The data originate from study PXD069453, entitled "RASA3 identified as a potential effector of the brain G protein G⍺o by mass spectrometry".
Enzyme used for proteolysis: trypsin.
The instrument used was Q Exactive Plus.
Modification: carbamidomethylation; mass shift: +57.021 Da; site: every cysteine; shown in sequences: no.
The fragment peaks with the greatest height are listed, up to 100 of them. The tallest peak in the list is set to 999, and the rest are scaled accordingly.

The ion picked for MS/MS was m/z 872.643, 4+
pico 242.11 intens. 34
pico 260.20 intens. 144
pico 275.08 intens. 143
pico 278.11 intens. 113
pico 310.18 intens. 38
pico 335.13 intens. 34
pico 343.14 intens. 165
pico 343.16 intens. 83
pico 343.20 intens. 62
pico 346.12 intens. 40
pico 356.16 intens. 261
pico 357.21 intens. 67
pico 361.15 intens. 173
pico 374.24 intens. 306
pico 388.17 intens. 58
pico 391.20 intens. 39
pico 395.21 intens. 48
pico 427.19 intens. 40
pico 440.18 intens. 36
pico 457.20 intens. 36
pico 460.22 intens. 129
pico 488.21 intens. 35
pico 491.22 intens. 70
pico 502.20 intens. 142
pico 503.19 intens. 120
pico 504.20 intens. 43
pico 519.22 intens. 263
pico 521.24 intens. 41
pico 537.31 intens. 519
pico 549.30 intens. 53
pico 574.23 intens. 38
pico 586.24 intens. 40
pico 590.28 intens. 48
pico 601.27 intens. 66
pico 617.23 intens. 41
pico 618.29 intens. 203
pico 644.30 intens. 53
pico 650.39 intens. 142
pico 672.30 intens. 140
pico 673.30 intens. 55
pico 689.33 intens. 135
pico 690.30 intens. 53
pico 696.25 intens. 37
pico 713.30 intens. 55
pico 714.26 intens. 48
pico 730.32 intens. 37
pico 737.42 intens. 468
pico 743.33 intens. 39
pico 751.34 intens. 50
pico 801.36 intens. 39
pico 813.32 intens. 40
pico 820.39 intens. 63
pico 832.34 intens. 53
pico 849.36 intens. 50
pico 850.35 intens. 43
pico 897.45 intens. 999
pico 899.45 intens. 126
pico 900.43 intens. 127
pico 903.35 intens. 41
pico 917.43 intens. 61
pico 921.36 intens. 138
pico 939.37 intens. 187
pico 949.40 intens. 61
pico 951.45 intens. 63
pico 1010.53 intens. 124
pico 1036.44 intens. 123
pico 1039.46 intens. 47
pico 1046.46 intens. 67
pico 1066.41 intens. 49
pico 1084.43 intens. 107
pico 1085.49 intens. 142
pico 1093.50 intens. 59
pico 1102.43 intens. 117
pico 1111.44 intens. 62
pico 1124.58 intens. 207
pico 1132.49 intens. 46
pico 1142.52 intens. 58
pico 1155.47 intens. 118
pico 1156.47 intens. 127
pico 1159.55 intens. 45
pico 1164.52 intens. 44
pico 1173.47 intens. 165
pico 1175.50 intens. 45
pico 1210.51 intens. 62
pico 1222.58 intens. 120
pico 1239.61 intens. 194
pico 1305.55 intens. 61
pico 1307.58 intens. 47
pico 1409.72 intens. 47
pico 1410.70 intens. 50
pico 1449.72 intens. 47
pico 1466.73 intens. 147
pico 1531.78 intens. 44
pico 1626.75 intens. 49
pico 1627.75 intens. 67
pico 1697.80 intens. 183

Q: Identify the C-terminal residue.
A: The residue is lysine (K).

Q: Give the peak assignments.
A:
y2 +LK: 260.20
y3 +N: 374.24
y4 +Y: 537.31
y5 +I: 650.39
y6 +S: 737.42
y7 +C: 897.45
y8 +I: 1010.53
y9 +N: 1124.58
y10 +D: 1239.61
y12 +GL: 1409.72
y13 +G: 1466.73
y14 +C: 1626.75
y15 +A: 1697.80
b3 +SSW: 361.15
b4 +V: 460.22
b8: 939.37
b9 +Y: 1102.43
b10 +A: 1173.47
y3-NH3: 357.21
y10-NH3: 1222.58
y13-NH3: 1449.72
b3-H2O: 343.14
b6-CH4SO: 644.30
b6-H2O: 690.30
b8-H2O: 921.36
b9-H2O: 1084.43
b10-H2O: 1155.47
internal PSG: 242.11
internal CGG: 275.08
internal NY: 278.11
internal GNY: 335.13
internal LDN: 343.16
internal ACGG: 346.12
internal PSGN: 356.16
internal NIC: 388.17
internal IYN: 391.20
internal DNIC: 503.19
internal PSGNY: 519.22
internal PSGNYV: 618.29
b10-H2O isotope: 1156.47
y14 isotope: 1627.75

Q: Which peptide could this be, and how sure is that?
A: SSWVM[Oxidation]TCAYAPSGNYVACGGLDNICSIYNLK (confidence 99%)

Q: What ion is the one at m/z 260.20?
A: The ion at m/z 260.20 is y2, corresponding to the last 2 residues (LK), charge 1+.

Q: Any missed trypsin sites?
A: No site was missed.

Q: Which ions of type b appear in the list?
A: b3, b4, b8, b9 and b10.